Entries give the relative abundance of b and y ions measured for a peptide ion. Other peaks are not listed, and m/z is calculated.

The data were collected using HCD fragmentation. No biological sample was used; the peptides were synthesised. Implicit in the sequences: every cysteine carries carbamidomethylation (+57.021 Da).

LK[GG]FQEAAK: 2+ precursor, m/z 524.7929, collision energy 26
147.113 12 y1
218.150 8 y2
289.187 9 y3
356.229 20 b2
416.222 1 b6++
418.230 8 y4
468.251 31 y7++
503.298 5 b3
546.288 12 y5
631.356 2 b4
693.357 100 y6
760.399 4 b5
831.436 4 b6
902.473 6 b7
935.495 13 y7

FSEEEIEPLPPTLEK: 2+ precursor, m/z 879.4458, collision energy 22
147.113 3 y1
235.108 3 b2
276.155 3 y2
364.150 3 b3
389.239 2 y3
493.193 9 b4
587.340 4 y5
622.235 20 b5
684.393 64 y6
735.320 24 b6
762.396 3 y13++
797.477 3 y7
805.912 1 y14++
864.362 35 b7
894.529 100 y8
961.415 3 b8
1023.572 58 y9
1074.499 25 b9
1136.656 25 y10
1171.552 1 b10
1265.699 12 y11
1369.652 2 b12
1394.741 6 y12
1482.736 1 b13
1523.784 1 y13
1611.779 3 b14

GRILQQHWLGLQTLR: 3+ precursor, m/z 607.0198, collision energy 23
175.119 7 y1
348.711 1 b6++
389.251 3 y3
417.241 75 b7++
493.793 6 y8++
510.280 100 b8++
517.309 8 y4
562.322 13 y9++
566.822 79 b9++
568.357 8 b5
595.333 11 b10++
626.352 2 y10++
630.393 6 y5
651.875 6 b11++
687.415 84 y6
696.415 24 b6
715.904 7 b12++
766.428 6 b13++
800.499 88 y7
803.465 2 y13++
822.970 2 b14++
833.474 35 b7
986.578 43 y8
1123.637 3 y9

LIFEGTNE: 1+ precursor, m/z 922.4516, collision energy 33
227.175 100 b2
262.103 46 y2
363.151 15 y3
374.244 38 b3
420.173 11 y4
503.286 13 b4
549.215 21 y5
696.284 19 y6

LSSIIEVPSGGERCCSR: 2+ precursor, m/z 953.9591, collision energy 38
175.119 62 y1
201.123 51 b2
288.155 68 b3
401.239 76 b4
422.182 14 y3
582.212 38 y4
583.245 76 y10++
632.780 100 y11++
697.301 11 y12++
738.313 11 y5
810.385 11 y14++
853.901 11 y15++
1165.484 32 y10